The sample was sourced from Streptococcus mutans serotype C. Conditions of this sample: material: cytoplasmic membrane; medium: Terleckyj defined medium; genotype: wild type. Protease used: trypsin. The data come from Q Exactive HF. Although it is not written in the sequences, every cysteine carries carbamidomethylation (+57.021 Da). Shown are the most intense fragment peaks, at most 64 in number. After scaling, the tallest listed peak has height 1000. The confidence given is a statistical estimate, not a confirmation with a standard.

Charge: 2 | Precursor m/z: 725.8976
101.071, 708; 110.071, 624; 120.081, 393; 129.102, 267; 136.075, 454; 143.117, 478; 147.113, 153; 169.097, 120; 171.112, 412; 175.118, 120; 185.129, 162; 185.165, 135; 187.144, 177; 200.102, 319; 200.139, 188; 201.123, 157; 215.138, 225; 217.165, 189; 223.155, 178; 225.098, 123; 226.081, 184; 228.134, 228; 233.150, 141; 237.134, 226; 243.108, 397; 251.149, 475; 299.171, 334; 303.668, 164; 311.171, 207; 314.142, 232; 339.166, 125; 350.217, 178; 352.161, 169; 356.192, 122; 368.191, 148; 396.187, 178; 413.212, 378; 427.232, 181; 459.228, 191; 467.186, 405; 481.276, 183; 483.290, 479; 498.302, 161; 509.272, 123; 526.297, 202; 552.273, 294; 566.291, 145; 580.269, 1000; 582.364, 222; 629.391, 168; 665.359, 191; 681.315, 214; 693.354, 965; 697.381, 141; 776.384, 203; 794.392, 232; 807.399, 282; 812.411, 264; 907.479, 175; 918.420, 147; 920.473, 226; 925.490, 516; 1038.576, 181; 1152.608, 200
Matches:
- VAQNILDDVHITL (99%)
Modifications: none | Calculated monoisotopic mass: 1449.7827 Da | Intensity explained: 44% | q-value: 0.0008 | Protein: Serine hydroxymethyltransferase (glyA, Q8DU67) | Protein positions: 332-344 | Order not fixed by the main ion series: V1-A2, H10-I11, T12-L13
Peak labels: Imm-Q = 101.071, Imm-H = 110.071, a2 = 143.117, b2 = 171.112, y2-H2O = 215.138, y2 = 233.150, b3 = 299.171, internal AQN = 314.142, internal VHI = 350.217, internal DVH = 352.161, internal QNI = 356.192, b4-NH3 = 396.187, b4 = 413.212, internal DDVH = 467.186, y4 = 483.290, a5 = 498.302, b5-NH3 = 509.272, b5 = 526.297, y5 = 582.364, y6 = 697.381, y7-H2O = 794.392, y7 = 812.411, y8-H2O = 907.479, y8 = 925.490, y9 = 1038.576, y10 = 1152.608